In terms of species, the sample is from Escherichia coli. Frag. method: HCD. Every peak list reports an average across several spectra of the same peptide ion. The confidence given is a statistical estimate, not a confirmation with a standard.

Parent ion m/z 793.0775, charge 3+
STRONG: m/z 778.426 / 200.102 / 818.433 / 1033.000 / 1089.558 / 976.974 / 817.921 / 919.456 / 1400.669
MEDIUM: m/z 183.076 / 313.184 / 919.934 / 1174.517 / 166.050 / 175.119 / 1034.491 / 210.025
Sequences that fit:
1. AQLLDSDGLLRQSSDPYIMVR [fairly high, 90%]
Monoisotopic mass: 2376.2107 Da | Backbone bonds with an ion: 5 of 20 | Order not shown by the fragments: A1-Q2, L4-D7, G8-D15, P16-V20
Peak assignments: 175.119 [y1+], 183.076 [b2-NH3+], 200.102 [b2+], 313.184 [b3+], 778.426 [y6+], 817.921 [y14++], 818.433 [y14++ M+1], 1033.000 [y18++], 1089.558 [y19++]